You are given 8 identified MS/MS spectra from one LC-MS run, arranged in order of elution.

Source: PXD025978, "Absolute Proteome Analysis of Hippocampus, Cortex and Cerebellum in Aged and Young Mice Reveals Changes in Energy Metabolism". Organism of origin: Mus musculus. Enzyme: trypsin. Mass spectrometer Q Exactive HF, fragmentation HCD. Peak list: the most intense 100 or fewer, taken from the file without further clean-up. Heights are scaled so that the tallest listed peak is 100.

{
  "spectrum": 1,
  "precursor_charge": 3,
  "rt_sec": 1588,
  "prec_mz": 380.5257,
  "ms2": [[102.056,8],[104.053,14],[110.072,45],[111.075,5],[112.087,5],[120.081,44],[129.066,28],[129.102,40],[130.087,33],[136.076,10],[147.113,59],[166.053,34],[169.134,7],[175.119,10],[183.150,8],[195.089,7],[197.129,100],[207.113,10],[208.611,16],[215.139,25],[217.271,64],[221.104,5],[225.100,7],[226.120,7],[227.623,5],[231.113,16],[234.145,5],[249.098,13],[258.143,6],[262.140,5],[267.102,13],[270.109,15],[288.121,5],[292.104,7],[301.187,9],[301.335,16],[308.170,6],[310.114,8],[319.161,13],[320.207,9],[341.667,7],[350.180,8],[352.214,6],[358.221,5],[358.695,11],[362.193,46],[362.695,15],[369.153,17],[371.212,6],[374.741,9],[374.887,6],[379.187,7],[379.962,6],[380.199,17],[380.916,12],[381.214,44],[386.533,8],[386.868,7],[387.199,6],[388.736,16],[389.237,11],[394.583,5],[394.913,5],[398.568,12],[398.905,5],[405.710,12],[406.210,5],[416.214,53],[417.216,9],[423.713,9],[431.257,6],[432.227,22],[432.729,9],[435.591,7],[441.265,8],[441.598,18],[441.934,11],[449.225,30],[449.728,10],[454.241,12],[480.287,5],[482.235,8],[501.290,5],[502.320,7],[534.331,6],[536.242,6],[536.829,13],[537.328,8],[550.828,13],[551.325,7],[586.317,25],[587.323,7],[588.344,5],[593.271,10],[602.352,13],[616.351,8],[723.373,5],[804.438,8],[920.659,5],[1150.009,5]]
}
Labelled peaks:
147.113 → y1 +K
262.140 → y2 +D
319.161 → y3 +G
416.214 → y4 +P
208.611 → y4(2+)
586.317 → y6 +GL
723.373 → y7 +H
362.193 → y7(2+)
405.710 → y8(2+) +S
449.225 → y9(2+) +S
129.102 → y1-H2O
130.087 → y1-NH3
536.242 → b5-H2O
593.271 → b6-H2O
102.056 → a1
215.139 → a2
270.109 → internal PGD
308.170 → internal HGL
369.153 → internal SSHG
110.072 → imm. H
111.075 → imm. H iso1
362.695 → y7(2+) iso1
406.210 → y8(2+) iso1
417.216 → y4 iso1
449.728 → y9(2+) iso1
587.323 → y6 iso1
Rank 1: EISSHGLPGDK
Chance of being right: 90%
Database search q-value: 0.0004; Observed mass: 1138.555 Da

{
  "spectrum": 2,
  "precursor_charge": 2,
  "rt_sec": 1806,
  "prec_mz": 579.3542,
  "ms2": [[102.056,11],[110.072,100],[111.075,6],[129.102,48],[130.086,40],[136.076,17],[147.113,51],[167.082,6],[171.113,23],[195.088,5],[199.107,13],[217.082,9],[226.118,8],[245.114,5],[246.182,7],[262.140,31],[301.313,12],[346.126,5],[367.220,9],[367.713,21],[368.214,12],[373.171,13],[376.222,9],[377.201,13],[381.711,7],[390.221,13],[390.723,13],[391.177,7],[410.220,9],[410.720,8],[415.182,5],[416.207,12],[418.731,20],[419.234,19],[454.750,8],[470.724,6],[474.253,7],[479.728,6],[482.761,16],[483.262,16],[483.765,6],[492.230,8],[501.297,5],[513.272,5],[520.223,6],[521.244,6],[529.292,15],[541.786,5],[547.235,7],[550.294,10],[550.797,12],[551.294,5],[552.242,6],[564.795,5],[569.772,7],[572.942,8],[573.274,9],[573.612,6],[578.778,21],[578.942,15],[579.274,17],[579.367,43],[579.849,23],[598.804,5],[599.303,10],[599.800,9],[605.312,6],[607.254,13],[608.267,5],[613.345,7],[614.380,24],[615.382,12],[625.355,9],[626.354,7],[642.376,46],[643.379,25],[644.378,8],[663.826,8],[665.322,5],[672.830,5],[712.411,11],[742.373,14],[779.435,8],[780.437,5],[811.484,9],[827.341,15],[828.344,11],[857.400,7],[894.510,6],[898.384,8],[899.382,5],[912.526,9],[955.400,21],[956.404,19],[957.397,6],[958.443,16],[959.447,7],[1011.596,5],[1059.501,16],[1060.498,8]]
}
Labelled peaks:
147.113 → y1 +K
246.182 → y2 +V
613.345 → b6
712.411 → b7 +V
811.484 → b8 +V
912.526 → b9 +T
1011.596 → b10 +V
129.102 → y1-H2O
130.086 → y1-NH3
894.510 → b9-H2O
Rank 1: SARAQVVVTVK
Chance of being right: 90%
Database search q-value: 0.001; Observed mass: 1156.694 Da
Looks chimeric with: QMRIIHGAGYSEEDK, 3+, precursor 578.61. Ions: y2 262.140, b3 416.207, y4 520.223, b4 529.292, y5 607.254, b5 642.376, b6 779.435, y7 827.341, y8 898.384, y9 955.400

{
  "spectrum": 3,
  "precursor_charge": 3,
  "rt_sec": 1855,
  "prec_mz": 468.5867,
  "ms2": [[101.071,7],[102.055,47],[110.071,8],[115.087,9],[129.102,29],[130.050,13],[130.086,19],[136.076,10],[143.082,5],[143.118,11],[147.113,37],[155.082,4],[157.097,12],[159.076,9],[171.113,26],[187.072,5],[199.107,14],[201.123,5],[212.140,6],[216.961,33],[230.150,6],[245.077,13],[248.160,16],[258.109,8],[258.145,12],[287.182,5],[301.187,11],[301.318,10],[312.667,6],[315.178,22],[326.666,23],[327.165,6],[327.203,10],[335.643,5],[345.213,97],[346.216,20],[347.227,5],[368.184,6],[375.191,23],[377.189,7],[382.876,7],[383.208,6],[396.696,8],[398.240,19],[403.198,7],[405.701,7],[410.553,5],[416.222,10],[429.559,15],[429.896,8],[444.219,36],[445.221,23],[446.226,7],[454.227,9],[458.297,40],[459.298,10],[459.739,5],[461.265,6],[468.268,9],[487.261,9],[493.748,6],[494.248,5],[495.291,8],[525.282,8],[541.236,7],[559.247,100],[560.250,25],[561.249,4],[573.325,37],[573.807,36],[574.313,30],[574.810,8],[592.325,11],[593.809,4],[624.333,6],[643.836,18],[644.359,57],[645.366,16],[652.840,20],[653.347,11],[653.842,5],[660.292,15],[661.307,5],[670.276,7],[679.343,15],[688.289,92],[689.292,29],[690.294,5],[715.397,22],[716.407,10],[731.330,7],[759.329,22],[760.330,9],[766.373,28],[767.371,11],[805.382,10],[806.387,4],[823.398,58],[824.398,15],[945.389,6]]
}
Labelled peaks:
147.113 → y1 +K
301.187 → y3 +PG
398.240 → y4 +P
495.291 → y5 +P
525.282 → y10(2+)
573.807 → y11(2+) +P
382.876 → y11(3+)
624.333 → y12(2+) +T
652.840 → y13(2+) +G
157.097 → b2 +VG
258.145 → b3 +T
130.086 → y1-NH3
643.836 → y13-H2O(2+)
129.102 → a2
230.150 → a3
383.208 → y11(3+) iso1
574.313 → y11(2+) iso1
574.810 → y11(2+) iso2
653.347 → y13(2+) iso1
Rank 1: VGTPTRPCPPPPGK
Chance of being right: 99%
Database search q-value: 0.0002; Observed mass: 1402.738 Da
Looks chimeric with: LGSSMNSIK, 2+, precursor 468.75. Ions: b2 171.113, y3 347.227, y6 679.343, y7 766.373, y8 823.398

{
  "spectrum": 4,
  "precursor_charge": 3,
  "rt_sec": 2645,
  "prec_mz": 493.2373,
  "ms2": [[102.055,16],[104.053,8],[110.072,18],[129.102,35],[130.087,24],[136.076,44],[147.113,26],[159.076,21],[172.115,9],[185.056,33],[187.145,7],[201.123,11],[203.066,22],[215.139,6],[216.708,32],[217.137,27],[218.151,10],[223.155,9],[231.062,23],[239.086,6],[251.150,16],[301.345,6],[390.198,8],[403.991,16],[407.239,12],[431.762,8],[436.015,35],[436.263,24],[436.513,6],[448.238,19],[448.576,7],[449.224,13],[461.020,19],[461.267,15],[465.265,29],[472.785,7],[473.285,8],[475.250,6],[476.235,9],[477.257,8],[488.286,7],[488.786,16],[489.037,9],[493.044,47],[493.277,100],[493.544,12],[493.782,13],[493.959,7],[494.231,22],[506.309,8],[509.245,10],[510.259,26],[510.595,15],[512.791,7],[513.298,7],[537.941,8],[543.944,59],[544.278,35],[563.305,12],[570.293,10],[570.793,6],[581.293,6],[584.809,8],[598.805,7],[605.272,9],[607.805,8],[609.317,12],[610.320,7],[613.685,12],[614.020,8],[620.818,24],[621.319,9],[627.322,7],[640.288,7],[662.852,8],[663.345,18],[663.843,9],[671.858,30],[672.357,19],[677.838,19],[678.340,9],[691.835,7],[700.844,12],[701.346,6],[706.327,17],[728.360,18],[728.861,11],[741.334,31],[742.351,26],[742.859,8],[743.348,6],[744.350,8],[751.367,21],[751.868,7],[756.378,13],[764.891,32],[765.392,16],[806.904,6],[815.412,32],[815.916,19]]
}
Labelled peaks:
147.113 → y1 +K
218.151 → y2 +A
476.235 → y4 +EE
605.272 → y5 +E
706.327 → y6 +T
251.150 → b2 +HL
407.239 → b4 +VG
506.309 → b5 +V
609.317 → b6 +C
129.102 → y1-H2O
130.087 → y1-NH3
201.123 → y2-NH3
223.155 → a2
102.055 → imm. E
110.072 → imm. H
136.076 → imm. Y
610.320 → b6 iso1
Rank 1: HLVGVCYTEEEAK
Chance of being right: 99%
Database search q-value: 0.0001; Observed mass: 1476.690 Da

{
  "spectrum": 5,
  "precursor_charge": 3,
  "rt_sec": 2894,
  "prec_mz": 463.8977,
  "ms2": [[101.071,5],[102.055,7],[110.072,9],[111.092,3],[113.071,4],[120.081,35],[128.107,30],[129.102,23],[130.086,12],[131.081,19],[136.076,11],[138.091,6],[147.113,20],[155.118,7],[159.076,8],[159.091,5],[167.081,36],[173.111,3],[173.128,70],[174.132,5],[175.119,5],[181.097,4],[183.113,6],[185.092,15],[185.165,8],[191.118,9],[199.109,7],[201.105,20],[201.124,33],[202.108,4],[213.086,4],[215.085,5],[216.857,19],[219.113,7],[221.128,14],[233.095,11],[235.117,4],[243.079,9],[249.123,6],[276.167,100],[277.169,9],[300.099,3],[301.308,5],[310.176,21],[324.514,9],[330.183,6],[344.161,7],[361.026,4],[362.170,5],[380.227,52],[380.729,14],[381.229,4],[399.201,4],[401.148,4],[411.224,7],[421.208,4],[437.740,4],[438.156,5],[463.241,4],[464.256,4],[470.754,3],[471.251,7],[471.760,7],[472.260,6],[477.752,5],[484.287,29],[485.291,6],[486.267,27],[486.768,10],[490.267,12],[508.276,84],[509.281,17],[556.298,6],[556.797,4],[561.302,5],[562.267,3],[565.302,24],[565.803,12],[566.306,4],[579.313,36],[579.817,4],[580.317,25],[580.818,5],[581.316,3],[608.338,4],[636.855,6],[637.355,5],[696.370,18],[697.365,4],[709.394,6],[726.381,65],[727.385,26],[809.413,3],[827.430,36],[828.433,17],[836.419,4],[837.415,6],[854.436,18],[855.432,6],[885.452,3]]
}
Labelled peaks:
175.119 → y1 +R
276.167 → y2 +T
380.227 → y6(2+)
437.740 → y7(2+) +D
486.267 → y8(2+) +P
565.302 → y10(2+) +GT
477.752 → y8-NH3(2+)
556.298 → y10-H2O(2+)
243.079 → b2-H2O
300.099 → b3-H2O
401.148 → b4-H2O
102.055 → a1
233.095 → a2
484.287 → internal DVRI
696.370 → internal PDVRID
277.169 → y2 iso1
380.729 → y6(2+) iso1
381.229 → y6(2+) iso2
485.291 → internal DVRI iso1
486.768 → y8(2+) iso1
556.797 → y10-H2O(2+) iso1
565.803 → y10(2+) iso1
566.306 → y10(2+) iso2
Rank 1: EMGTPDVRIDTR
Chance of being right: 99%
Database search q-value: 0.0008; Observed mass: 1388.671 Da
Looks chimeric with: VTFAPTYK, 2+, precursor 463.75. Ions: y1 147.113, b2 201.124, y2 310.176, y3 411.224, y4 508.276, y5 579.313, y6 726.381, y7 827.430

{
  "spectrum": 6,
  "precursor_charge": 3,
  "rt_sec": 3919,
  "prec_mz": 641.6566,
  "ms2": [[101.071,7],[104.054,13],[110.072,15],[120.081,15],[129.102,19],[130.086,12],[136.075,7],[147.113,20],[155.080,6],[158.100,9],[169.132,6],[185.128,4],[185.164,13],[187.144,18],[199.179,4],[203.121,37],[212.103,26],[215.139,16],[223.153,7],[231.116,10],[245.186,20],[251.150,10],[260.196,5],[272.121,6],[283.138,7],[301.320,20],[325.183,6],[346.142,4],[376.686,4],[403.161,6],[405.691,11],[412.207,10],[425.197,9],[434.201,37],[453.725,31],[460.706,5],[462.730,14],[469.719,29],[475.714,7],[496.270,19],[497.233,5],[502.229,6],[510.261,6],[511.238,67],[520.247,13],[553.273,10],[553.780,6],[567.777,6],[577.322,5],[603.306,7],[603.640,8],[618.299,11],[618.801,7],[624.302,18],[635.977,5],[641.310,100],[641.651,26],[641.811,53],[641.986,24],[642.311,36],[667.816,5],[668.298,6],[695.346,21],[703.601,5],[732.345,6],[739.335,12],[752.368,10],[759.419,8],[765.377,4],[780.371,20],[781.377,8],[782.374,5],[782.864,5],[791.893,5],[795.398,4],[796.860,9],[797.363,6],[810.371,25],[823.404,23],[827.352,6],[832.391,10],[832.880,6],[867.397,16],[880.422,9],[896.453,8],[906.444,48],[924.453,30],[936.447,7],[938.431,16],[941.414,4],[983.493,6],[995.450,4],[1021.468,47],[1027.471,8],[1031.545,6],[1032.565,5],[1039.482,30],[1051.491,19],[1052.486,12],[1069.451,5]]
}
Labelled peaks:
147.113 → y1 +K
260.196 → y2 +L
759.419 → y7
983.493 → y9 +SH
827.352 → b7
1027.471 → b9 +LS
618.299 → b11(2+) +HA
667.816 → b12(2+) +V
732.345 → b13(2+) +E
796.860 → b14(2+) +E
832.391 → b15(2+) +A
129.102 → y1-H2O
130.086 → y1-NH3
880.422 → b16-NH3(2+)
635.977 → p-NH3(3+)
641.651 → p(3+)
101.071 → imm. Q
110.072 → imm. H
618.801 → b11(2+) iso1
641.986 → p(3+) iso1
797.363 → b14(2+) iso1
Rank 1: DERSPQNLSHAVEEALK
Chance of being right: 90%
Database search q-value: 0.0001; Observed mass: 1921.948 Da
Looks chimeric with: DPRSPDAAGATIL, 2+, precursor 642.33. Ions: y2 245.186, b5 553.273, b6 668.298, b7 739.335, b8 810.371, b9 867.397, b10 938.431, b11 1039.482

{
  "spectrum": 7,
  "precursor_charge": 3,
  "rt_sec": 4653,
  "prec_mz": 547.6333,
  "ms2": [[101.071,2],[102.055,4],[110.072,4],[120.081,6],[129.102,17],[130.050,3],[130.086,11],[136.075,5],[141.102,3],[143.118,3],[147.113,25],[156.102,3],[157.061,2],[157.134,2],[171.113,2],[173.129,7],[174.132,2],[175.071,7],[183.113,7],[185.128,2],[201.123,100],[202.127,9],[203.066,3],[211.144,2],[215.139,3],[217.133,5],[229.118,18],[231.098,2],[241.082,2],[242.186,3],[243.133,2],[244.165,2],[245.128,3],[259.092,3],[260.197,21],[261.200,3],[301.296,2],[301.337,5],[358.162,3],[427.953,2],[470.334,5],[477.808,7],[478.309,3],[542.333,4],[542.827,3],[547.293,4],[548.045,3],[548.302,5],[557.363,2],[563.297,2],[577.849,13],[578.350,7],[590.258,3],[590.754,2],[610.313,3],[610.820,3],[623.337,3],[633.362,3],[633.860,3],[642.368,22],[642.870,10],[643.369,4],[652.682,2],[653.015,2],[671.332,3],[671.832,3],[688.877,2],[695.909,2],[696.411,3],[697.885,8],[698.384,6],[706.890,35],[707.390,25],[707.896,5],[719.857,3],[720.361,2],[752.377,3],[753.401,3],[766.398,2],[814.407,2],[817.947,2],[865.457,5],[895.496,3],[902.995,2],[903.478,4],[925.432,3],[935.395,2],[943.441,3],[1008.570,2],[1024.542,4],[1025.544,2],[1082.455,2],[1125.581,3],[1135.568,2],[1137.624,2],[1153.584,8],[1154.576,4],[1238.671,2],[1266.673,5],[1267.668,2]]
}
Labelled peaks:
147.113 → y1 +K
260.197 → y2 +L
470.334 → y4 +PL
557.363 → y5 +S
477.808 → y9(2+)
542.333 → y10(2+) +E
577.849 → y11(2+) +A
642.368 → y12(2+) +E
706.890 → y13(2+) +E
229.118 → b2 +DL
358.162 → b3 +E
129.102 → y1-H2O
130.086 → y1-NH3
242.186 → y2-H2O
633.362 → y12-H2O(2+)
633.860 → y12-NH3(2+)
697.885 → y13-H2O(2+)
201.123 → a2
157.134 → internal LA-CO
185.128 → internal LA
211.144 → internal PL
215.139 → internal LE-CO
231.098 → internal EE-CO
241.082 → internal EE-H2O
243.133 → internal LE
259.092 → internal EE
102.055 → imm. E
202.127 → a2 iso1
261.200 → y2 iso1
478.309 → y9(2+) iso1
578.350 → y11(2+) iso1
642.870 → y12(2+) iso1
643.369 → y12(2+) iso2
698.384 → y13-H2O(2+) iso1
707.390 → y13(2+) iso1
707.896 → y13(2+) iso2
Rank 1: DLEEAEGRLASPLLK
Chance of being right: 99%
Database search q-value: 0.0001; Observed mass: 1639.878 Da

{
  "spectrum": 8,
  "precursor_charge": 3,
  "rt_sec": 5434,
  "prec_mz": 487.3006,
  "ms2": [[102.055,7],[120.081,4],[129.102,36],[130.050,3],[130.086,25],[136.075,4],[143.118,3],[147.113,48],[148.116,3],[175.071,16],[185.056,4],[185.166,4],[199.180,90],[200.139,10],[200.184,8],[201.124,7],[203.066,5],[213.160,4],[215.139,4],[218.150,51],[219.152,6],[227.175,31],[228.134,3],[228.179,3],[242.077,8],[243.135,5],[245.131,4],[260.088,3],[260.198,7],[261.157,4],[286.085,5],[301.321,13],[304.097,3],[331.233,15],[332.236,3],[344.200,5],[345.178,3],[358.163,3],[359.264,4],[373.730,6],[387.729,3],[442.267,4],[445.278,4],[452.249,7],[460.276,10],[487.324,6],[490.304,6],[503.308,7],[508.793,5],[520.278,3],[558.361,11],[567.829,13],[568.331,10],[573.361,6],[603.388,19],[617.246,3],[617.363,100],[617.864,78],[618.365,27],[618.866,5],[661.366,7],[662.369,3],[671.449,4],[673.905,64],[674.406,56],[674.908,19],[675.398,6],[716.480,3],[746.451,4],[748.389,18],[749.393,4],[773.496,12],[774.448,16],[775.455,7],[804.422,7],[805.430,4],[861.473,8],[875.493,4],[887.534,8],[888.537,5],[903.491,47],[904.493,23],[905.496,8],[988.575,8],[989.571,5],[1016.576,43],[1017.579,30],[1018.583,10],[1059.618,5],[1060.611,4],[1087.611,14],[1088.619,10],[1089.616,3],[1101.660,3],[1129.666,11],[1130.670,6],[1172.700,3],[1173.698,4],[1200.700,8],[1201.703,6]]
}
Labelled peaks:
147.113 → y1 +K
218.150 → y2 +A
331.233 → y3 +I
460.276 → y4 +E
573.361 → y5 +I
503.308 → y8(2+) +RYL
567.829 → y9(2+) +E
617.363 → y10(2+) +V
673.905 → y11(2+) +L
227.175 → b2 +IL
774.448 → b6
387.729 → b6(2+)
887.534 → b7 +L
1129.666 → b9 +IE
129.102 → y1-H2O
130.086 → y1-NH3
200.139 → y2-H2O
201.124 → y2-NH3
442.267 → y4-H2O
988.575 → y8-NH3
199.180 → a2
746.451 → a6
1101.660 → a9
185.166 → internal LV-CO
213.160 → internal LV
215.139 → internal IE-CO
243.135 → internal IE
102.055 → imm. E
136.075 → imm. Y
148.116 → y1 iso1
200.184 → a2 iso1
219.152 → y2 iso1
228.179 → b2 iso1
332.236 → y3 iso1
568.331 → y9(2+) iso1
617.864 → y10(2+) iso1
618.365 → y10(2+) iso2
618.866 → y10(2+) iso3
674.406 → y11(2+) iso1
674.908 → y11(2+) iso2
775.455 → b6 iso1
888.537 → b7 iso1
989.571 → y8-NH3 iso1
1130.670 → b9 iso1
Rank 1: ILVERYLIEIAK
Chance of being right: 99%
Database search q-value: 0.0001; Observed mass: 1458.880 Da